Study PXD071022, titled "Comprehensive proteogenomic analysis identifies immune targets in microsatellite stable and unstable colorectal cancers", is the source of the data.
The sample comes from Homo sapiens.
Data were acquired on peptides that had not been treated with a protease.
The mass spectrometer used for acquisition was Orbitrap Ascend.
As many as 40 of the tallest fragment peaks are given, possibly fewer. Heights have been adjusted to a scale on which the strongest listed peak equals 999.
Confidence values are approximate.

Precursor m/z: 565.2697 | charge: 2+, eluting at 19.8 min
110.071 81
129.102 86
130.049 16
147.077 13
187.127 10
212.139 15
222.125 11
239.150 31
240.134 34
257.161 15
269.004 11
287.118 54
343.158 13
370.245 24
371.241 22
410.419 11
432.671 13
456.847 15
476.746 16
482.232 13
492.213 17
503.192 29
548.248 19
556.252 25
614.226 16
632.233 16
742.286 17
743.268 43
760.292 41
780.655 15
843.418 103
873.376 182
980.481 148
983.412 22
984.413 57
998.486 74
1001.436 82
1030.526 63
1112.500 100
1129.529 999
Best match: KQIQESEHM
Chance of being right: 99%
Not ruled out: none found
Mods: none
Formula: C46H76N14O17S
Mass error: +1.3 ppm
Matched intensity: 78%
Bond coverage: 7 of 8
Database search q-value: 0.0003
Protein: Myosin light chain kinase, smooth muscle (MYLK, Q15746)
Taxon: Homo sapiens
Residues the ladder does not order: S6-E7
Labelled peaks:
1129.53 prec
873.38 y7
980.48 b8
843.42 b7
1001.44 y8
110.07 imm(H)
984.41 y8-17
287.12 y2
743.27 y6-17
760.29 y6
240.13 b2-17
239.15 b2-18
503.19 y4
370.25 b3
492.21 y8-18(2+)
742.29 y6-18
632.23 y5
614.23 y5-18
257.16 b2
482.23 b8-17(2+)